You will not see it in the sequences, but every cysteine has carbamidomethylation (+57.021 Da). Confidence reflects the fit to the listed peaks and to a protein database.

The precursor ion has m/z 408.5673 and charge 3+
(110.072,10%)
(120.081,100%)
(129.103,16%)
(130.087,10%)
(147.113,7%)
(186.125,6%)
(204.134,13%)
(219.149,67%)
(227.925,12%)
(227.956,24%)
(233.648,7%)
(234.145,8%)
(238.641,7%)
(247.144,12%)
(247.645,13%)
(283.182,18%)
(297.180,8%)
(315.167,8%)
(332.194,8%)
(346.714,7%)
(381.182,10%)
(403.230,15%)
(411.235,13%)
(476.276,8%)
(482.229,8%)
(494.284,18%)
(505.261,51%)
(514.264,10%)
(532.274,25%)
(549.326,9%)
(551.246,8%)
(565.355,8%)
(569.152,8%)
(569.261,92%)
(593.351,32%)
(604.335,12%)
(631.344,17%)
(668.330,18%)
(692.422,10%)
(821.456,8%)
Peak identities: 110.072 immonium H, 129.103 y1-H2O, 130.087 y1-NH3, 147.113 y1, 186.125 y2-H2O, 204.134 y2, 238.641 b4-H2O^2, 247.645 b4^2, 297.180 b5^2, 315.167 y3-NH3, 332.194 y3, 346.714 b6^2, 403.230 y4, 411.235 b7^2, 476.276 b4-H2O, 494.284 b4, 514.264 y5-H2O, 532.274 y5, 565.355 a5, 593.351 b5, 631.344 y6, 692.422 b6
Putative peptide: HRVTVVEAQGK (0.99)
Formula: C52H90N18O16; Calculated mass: 1222.6782 Da; Intensity explained: 36%; Bond coverage: 7 of 10; Observed mass: 1222.680 Da; Order taken from the database: H1-T4
Probable second peptide in the scan: FVSTM[Oxidation]SK [z=2] - 234.145 y2, 247.144 b2, 381.182 y3, 482.229 y4, 569.261 y5, 668.330 y6

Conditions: Organisms in this study: Mus musculus and Heterocephalus glaber. Digestion: trypsin. MS/MS on Orbitrap Exploris 480, fragmentation by HCD.